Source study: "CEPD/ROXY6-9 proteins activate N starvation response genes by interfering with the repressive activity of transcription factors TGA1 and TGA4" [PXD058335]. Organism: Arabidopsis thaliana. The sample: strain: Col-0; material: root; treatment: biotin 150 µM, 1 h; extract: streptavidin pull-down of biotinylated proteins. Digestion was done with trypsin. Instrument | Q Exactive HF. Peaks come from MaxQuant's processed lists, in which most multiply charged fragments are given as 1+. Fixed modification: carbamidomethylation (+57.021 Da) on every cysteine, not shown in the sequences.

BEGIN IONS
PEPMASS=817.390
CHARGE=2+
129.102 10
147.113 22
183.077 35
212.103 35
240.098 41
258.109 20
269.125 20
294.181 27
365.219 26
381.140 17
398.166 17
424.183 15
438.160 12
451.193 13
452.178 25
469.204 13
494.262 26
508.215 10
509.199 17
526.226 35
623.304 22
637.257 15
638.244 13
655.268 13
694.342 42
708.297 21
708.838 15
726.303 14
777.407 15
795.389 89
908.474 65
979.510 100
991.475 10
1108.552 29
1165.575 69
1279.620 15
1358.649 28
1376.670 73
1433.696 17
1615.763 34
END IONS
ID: (+27.99)-ATGPNGEALTAEEAFK - 55% or AT(+27.99)GPNGEALTAEEAFK - 30%
Species: Arabidopsis thaliana
Neutral mass: 1632.765 Da
Ion assignments (best match): 129.102 (y1-H2O+); 147.113 (y1+); 183.077 (b2-H2O+); 212.103 (PN internal); 240.098 (b3-H2O+); 258.109 (b3+); 269.125 (GPN internal); 294.181 (y2+); 365.219 (y3+); 398.166 (PNGE internal); 451.193 (b5-H2O+); 452.178 (b5-NH3+); 469.204 (b5+); 494.262 (y4+); 508.215 (b6-H2O+); 509.199 (b6-NH3+); 526.226 (b6+); 623.304 (y5+); 637.257 (b7-H2O+); 638.244 (b7-NH3+); 655.268 (b7+); 694.342 (y6+); 708.297 (b8-H2O+); 708.838 (y14-NH3++); 726.303 (b8+); 795.389 (y7+); 908.474 (y8+); 979.510 (y9+); 1108.552 (y10+); 1165.575 (y11+); 1279.620 (y12+); 1358.649 (y13-H2O+); 1376.670 (y13+); 1433.696 (y14+)